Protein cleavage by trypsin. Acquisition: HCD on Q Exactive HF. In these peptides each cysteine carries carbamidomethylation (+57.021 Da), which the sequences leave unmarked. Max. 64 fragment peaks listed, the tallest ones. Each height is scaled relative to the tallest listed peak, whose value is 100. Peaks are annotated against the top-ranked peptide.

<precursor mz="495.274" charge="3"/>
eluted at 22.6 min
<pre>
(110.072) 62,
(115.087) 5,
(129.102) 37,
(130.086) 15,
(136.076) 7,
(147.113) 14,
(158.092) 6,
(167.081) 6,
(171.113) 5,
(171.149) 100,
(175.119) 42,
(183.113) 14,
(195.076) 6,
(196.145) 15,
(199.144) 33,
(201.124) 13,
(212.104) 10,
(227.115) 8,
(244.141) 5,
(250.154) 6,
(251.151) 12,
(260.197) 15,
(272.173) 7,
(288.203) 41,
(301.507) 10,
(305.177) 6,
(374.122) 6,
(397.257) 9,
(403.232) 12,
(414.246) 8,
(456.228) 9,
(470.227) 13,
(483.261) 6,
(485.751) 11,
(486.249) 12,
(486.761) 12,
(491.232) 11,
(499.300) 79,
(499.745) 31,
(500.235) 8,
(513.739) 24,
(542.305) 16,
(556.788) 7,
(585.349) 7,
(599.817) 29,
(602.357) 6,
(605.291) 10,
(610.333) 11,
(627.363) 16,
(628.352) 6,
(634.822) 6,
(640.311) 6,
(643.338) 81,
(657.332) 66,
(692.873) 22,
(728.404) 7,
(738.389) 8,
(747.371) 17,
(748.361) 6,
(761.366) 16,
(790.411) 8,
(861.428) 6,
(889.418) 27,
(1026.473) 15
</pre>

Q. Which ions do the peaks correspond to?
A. 147.11 is y1 +K | 260.20 is y2 +L | 397.26 is y3 +H | 599.82 is y9 2+ | 643.34 is y10 2+ +S | 692.87 is y11 2+ +V | 199.14 is b2 +VV | 129.10 is y1-H2O | 130.09 is y1-NH3 | 634.82 is y10-NH3 2+ | 171.15 is a2 | 110.07 is immonium H | 136.08 is immonium Y

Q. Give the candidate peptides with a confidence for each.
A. VVSPERYQQHLK
Confidence: 99%
Next best: nothing close